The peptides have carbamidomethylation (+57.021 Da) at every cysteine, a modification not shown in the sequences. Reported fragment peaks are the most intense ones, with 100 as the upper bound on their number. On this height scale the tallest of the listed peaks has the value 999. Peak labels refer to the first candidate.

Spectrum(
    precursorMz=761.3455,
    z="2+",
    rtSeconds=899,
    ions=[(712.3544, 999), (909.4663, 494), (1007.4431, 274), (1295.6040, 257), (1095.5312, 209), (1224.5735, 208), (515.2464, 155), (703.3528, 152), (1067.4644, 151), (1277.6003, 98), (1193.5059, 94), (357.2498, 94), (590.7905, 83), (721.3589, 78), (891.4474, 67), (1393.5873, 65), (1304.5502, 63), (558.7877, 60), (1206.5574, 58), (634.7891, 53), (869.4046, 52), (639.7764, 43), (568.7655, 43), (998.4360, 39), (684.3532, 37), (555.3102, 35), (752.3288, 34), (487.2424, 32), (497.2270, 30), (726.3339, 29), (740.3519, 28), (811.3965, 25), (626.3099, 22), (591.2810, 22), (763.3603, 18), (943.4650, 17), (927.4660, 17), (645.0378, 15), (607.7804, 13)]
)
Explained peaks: 357.2498 [y3] | 515.2464 [b5] | 555.3102 [y5-H3PO4] | 684.3532 [y6-H3PO4] | 712.3544 [precursor-H3PO4^2+] | 740.3519 [b7] | 869.4046 [b8] | 909.4663 [y8-H3PO4] | 998.4360 [b9] | 1007.4431 [y8] | 1067.4644 [b10-H3PO4] | 1095.5312 [y10-H3PO4] | 1193.5059 [y10] | 1224.5735 [y11-H3PO4] | 1277.6003 [b12-H3PO4] | 1295.6040 [y12-H3PO4] | 1304.5502 [y11-H2O] | 1393.5873 [y12]
Sequences that fit:
1. KAEGEPQEES(ph)PLK [0.99]
Formula: C61H101N16O27P; Theoretical neutral mass: 1520.6760 Da; Precursor mass error: +0.3 ppm; Explained intensity: 79%; Bond coverage: 7 of 12; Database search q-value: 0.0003; Source protein: Bcl-2-associated transcription factor 1 (BCLAF1, Q9NYF8); Order not fixed by the main ion series: A2-E3, G4-E5, P6-Q7, P11-K13

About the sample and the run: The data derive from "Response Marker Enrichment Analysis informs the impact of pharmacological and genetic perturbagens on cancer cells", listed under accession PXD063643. Derived from Homo sapiens. Sample details: strain: P31/FUJ; material: acute myeloid leukaemia cell line cells; health: acute myeloid leukaemia; extract: phosphopeptide enrichment (TiO2). Protein digestion was performed with trypsin. Instrument for these spectra: Q Exactive.